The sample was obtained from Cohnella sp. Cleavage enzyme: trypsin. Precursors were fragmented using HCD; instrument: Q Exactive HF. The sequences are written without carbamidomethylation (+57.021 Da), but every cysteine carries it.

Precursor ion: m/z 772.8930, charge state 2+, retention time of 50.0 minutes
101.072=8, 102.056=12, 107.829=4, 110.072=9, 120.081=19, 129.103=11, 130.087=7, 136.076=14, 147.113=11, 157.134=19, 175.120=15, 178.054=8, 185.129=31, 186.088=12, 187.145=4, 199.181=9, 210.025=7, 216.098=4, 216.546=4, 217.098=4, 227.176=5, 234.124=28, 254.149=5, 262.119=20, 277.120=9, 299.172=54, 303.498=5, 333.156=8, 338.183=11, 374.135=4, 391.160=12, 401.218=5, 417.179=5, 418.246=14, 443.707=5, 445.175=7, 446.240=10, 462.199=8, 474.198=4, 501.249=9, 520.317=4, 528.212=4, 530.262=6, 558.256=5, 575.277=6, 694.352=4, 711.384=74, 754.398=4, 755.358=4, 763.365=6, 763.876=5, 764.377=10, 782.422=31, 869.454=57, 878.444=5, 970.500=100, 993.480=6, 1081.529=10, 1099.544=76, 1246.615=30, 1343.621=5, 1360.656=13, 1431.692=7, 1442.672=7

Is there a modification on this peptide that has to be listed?
No reportable modification.

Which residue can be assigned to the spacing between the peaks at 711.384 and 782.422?
Gap of 71.038 observed, consistent with residue mass 71.037 for alanine (A).

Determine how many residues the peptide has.
13 amino acid residues.

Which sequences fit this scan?
IANFETSAPLYYR [0.99]

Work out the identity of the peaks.
102.056 [imm E] | 120.081 [imm F] | 136.076 [imm Y] | 157.134 [a2+] | 175.120 [y1+] | 185.129 [b2+] | 186.088 [internal-AN] | 234.124 [internal-NF-CO] | 262.119 [internal-NF] | 277.120 [internal-FE] | 299.172 [b3+] | 333.156 [internal-ANF] | 338.183 [y2+] | 391.160 [internal-NFE] | 418.246 [a4+] | 446.240 [b4+] | 462.199 [internal-ANFE] | 501.249 [y3+] | 558.256 [b5-NH3+] | 694.352 [y5-NH3+] | 711.384 [y5+] | 763.365 [b7+] | 764.377 [precursor-NH3++] | 782.422 [y6+] | 869.454 [y7+] | 970.500 [y8+] | 1081.529 [y9-H2O+] | 1099.544 [y9+] | 1246.615 [y10+] | 1343.621 [y11-NH3+] | 1360.656 [y11+] | 1431.692 [y12+]